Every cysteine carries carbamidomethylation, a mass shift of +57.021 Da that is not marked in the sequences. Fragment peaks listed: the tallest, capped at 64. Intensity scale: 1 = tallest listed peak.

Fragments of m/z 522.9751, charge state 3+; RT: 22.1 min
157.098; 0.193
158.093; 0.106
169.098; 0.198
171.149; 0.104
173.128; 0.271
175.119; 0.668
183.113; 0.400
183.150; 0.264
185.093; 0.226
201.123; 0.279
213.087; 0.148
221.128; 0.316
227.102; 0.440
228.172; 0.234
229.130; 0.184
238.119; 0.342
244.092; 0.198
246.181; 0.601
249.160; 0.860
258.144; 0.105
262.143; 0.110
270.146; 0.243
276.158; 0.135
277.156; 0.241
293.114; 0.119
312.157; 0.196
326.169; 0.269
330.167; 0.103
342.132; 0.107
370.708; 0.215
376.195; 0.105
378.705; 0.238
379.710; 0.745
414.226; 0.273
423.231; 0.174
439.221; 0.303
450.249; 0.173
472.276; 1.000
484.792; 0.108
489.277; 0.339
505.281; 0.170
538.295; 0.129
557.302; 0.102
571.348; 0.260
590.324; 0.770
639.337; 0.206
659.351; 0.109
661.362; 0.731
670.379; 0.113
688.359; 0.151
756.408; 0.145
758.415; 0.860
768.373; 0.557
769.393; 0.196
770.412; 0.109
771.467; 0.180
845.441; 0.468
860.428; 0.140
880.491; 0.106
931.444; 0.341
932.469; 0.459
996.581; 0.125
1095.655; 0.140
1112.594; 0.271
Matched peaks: 246.181 [y2] | 472.276 [y4] | 571.348 [y5] | 771.467 [y7] | 1112.594 [y10] | 670.379 [y12++] | 228.172 [b2] | 996.581 [b9] | 1095.655 [b10] | 661.362 [b12++] | 880.491 [b8-NH3] | 312.157 [internal-ETV-H2O] | 330.167 [internal-ETV] | 342.132 [internal-PDE]
Peptide: KVVKPDETVVPEVK
Match confidence: low, 60%
Observed mass: 1565.903 Da

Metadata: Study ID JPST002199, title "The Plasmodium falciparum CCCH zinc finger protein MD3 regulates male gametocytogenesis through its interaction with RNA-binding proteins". Conditions of this sample: organism: Plasmodium falciparum. The digest was prepared with trypsin. The experiment used HCD for fragmentation.